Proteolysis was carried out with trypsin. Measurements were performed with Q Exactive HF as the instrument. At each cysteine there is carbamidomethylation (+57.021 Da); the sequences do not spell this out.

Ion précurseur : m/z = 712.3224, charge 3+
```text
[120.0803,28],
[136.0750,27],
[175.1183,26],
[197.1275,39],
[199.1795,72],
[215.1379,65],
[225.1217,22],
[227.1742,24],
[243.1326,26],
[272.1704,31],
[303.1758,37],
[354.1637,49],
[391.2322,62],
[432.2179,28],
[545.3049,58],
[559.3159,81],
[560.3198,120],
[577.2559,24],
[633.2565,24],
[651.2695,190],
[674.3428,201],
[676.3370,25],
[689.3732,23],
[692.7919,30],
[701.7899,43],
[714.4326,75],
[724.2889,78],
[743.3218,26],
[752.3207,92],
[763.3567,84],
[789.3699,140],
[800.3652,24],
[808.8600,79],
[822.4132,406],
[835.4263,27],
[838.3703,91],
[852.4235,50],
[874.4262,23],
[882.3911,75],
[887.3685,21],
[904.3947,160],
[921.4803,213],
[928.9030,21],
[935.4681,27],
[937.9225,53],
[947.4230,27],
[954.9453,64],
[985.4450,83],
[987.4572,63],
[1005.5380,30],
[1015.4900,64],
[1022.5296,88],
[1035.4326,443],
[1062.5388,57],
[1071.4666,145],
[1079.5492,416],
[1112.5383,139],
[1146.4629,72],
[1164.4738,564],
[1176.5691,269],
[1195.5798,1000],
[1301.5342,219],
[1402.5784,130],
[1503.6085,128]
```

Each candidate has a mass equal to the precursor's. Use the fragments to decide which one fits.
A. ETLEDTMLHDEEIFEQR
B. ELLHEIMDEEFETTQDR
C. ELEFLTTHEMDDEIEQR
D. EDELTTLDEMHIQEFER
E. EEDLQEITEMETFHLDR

C.

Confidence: 99%
Peak assignments: 175.1183 = y1 +R, 303.1758 = y2 +Q, 432.2179 = y3 +E, 545.3049 = y4 +I, 674.3428 = y5 +E, 789.3699 = y6 +D, 904.3947 = y7 +D, 1035.4326 = y8 +M, 1164.4738 = y9 +E, 1301.5342 = y10 +H, 651.2695 = y10++, 1402.5784 = y11 +T, 701.7899 = y11++, 1503.6085 = y12 +T, 752.3207 = y12++, 808.8600 = y13++ +L, 882.3911 = y14++ +F, 243.1326 = b2 +EL, 887.3685 = y7-NH3, 1146.4629 = y9-H2O, 692.7919 = y11-H2O++, 743.3218 = y12-H2O++, 225.1217 = b2-H2O, 354.1637 = b3-H2O, 215.1379 = a2, 120.0803 = imm F